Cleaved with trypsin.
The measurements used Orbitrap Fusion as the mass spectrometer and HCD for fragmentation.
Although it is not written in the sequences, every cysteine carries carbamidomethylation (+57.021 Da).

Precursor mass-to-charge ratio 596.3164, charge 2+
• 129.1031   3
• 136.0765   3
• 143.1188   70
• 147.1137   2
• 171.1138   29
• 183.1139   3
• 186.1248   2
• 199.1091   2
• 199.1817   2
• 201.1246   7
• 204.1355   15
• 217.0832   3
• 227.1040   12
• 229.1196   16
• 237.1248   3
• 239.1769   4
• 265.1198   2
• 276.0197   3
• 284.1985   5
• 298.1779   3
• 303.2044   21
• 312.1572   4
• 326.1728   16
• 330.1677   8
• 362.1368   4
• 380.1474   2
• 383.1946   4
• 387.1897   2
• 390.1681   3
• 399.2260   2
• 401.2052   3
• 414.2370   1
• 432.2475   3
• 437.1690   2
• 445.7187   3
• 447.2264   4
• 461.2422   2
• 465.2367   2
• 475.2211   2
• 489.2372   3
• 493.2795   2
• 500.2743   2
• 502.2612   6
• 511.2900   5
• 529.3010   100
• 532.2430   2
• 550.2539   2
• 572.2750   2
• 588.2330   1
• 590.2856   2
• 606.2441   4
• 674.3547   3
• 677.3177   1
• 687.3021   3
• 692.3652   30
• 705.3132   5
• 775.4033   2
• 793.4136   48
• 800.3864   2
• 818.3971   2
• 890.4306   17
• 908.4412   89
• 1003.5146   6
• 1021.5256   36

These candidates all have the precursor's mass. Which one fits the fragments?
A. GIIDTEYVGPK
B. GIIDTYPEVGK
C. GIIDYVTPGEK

B
Match counts for b and y ions: 9 for A, 13 for B and 7 for C.

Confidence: confident, 99%
Annotated peaks: y1-H2O+ at 129.1031 | imm(Y) at 136.0765 | a2+ at 143.1188 | y1+ at 147.1137 | b2+ at 171.1138 | y2-H2O+ at 186.1248 | internal PE-CO at 199.1091 | internal ID-CO at 201.1246 | y2+ at 204.1355 | internal DT at 217.0832 | internal PE at 227.1040 | internal ID at 229.1196 | internal TY-CO at 237.1248 | internal TY at 265.1198 | b3+ at 284.1985 | y3+ at 303.2044 | internal IDT-H2O at 312.1572 | internal PEV at 326.1728 | internal IDT at 330.1677 | internal DTY-H2O at 362.1368 | internal DTY at 380.1474 | internal PEVG at 383.1946 | internal YPE at 390.1681 | b4+ at 399.2260 | y4-H2O+ at 414.2370 | y4+ at 432.2475 | y8-H2O++ at 445.7187 | internal YPEV at 489.2372 | b5+ at 500.2743 | y9-H2O++ at 502.2612 | y5-H2O+ at 511.2900 | y5+ at 529.3010 | y6-H2O+ at 674.3547 | y6+ at 692.3652 | y7-H2O+ at 775.4033 | y7+ at 793.4136 | y8-H2O+ at 890.4306 | y8+ at 908.4412 | y9-H2O+ at 1003.5146 | y9+ at 1021.5256